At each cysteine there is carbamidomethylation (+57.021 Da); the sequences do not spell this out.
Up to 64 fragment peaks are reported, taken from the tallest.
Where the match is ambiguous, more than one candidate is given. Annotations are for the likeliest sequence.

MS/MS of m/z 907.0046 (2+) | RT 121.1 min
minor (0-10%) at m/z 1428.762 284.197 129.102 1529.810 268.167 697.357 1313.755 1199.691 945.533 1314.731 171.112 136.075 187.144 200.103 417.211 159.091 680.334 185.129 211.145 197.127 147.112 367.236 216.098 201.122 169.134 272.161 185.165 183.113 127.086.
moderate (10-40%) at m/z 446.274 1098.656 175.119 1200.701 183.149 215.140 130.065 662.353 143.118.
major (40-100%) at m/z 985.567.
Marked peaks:
175.119	y1 +R
446.274	y4 +SAL
662.353	y6 +TD
985.567	y9 +PLL
1098.656	y10 +L
1199.691	y11 +T
1313.755	y12 +N
1428.762	y13 +D
1529.810	y14 +T
171.112	b2 +GL
284.197	b3 +L
367.236	b4-H2O
697.357	b7-H2O
143.118	a2
183.149	LP-CO internal
185.129	AL internal
187.144	LT-CO internal
197.127	LT-H2O internal
211.145	LP internal
215.140	LT internal
216.098	NT internal
272.161	SAL internal
Assignment: GLLTDNTLPLLTDSALR
Certainty: 0.99
Other possibilities: none
Mods: none; Chemical formula: C79H137N21O27; Precursor error: -2.6 ppm; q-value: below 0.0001; Measured neutral mass: 1811.995 Da; Stretches of unproven order: G1-L2, P9-L11, T12-D13, S14-L16

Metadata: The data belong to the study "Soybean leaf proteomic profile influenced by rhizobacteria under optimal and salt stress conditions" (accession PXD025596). The sample is from Glycine max. Experimental condition: material: leaf; setting: growth chamber, vermiculite; time: 28 days after planting. Proteolysis was carried out with trypsin. Spectra from Q Exactive HF.